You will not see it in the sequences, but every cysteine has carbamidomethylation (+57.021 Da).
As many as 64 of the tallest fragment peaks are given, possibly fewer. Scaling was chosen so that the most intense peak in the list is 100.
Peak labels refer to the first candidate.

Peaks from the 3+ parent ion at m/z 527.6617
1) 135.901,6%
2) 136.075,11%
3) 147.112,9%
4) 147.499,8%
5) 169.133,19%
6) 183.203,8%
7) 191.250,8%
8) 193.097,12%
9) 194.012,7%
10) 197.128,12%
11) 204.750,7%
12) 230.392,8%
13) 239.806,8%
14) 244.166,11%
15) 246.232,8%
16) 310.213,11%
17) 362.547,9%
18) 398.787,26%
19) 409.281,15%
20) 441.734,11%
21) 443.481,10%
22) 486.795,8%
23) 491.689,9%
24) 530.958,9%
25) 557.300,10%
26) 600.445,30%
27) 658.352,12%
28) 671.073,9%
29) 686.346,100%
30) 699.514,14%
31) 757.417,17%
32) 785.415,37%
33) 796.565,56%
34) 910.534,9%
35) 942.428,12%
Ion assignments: {"147.112": "y1+", "169.133": "int(VP-CO)", "197.128": "int(VP)", "310.213": "int(PVL)", "398.787": "y7++", "409.281": "int(VPVL)", "441.734": "b8++", "557.300": "b5+", "600.445": "y5+", "658.352": "a6+", "686.346": "b6+", "699.514": "y6+", "757.417": "a7+", "785.415": "b7+", "796.565": "y7+"}
Peptide: VVRN[Deamidated]SEVPVLVIKK
Probability: 85%
Also possible: none close
Mods: deamidation on N4
Chemical formula: C72H129N19O20
Theoretical neutral mass: 1579.9661 Da
Mass error: -1.8 ppm
Explained intensity: 68%
Organism: Flavobacterium johnsoniae
Measured neutral mass: 1579.963 Da
Order taken from the database: V1-S5, L10-K13

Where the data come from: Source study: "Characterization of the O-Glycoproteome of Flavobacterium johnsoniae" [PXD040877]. This one is from Flavobacterium johnsoniae UW101. Sample conditions: strain: UW101; extract: SDS-PAGE gel bands, trypsin digest. The protein sample was treated with trypsin for digestion. Acquired on Orbitrap Fusion Lumos.